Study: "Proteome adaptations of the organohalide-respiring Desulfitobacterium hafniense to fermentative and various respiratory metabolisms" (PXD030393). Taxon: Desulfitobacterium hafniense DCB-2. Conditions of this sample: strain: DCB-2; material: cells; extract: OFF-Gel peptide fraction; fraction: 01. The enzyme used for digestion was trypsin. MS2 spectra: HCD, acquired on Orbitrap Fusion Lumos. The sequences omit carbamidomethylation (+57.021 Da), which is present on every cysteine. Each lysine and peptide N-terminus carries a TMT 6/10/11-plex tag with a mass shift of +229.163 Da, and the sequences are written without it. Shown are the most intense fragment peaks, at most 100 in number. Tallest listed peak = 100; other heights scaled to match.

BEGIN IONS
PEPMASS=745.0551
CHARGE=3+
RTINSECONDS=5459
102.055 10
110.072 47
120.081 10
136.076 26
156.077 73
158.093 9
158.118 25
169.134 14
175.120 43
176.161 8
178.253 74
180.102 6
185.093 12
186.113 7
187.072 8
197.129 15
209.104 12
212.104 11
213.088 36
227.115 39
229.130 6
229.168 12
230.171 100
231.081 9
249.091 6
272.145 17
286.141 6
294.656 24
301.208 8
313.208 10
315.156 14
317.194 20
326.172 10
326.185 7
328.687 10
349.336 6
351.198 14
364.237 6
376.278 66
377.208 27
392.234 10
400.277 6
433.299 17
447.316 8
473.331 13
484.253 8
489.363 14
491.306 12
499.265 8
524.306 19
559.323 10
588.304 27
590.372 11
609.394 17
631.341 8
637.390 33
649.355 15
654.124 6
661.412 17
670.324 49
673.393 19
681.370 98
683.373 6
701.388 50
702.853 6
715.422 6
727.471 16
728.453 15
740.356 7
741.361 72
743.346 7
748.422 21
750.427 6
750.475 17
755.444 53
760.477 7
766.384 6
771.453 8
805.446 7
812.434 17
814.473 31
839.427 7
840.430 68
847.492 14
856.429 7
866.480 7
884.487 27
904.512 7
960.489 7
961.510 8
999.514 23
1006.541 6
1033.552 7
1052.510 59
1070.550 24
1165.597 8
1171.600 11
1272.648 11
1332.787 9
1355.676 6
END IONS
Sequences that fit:
1. M(ox)PNIIM(ox)TTADEPVLEAAR (prob. 99%)
PTMs: oxidation on M1 and oxidation on M6; Precursor error: +4.6 ppm; Share of listed intensity explained: 31%; Source protein: Helix-turn-helix type 11 domain protein (Dhaf_4253, B8FUI9); Observed mass: 2232.143 Da
Peak annotations:
- Imm-E, 102.06
- y1-NH3, 158.09
- y1, 175.12
- y2-NH3, 229.13
- cleaved tag, 230.17
- y3, 317.19
- int(EPV), 326.17
- b1, 377.21
- b3-CH4SO, 524.31
- y5, 559.32
- b3, 588.30
- b4-CH4SO, 637.39
- a4, 673.39
- b4-H2O, 683.37
- b4, 701.39
- b5-CH4SO, 750.48
- y7, 755.44
- b5, 814.47
- y8-H2O, 866.48
- y8, 884.49
- b6, 961.51
- y9, 999.51
- y10, 1070.55
- y11, 1171.60
- y12, 1272.65
- y13-CH4SO, 1355.68
Apparently also in the isolation window: NGFTVVGEAENGAVAVDK (3+, m/z 745.74): y1 376.28, y2 491.31, y3 590.37, b4 649.36, y4 661.41, b5 748.42, y5 760.48, b6 847.49, b7 904.51, b8 1033.55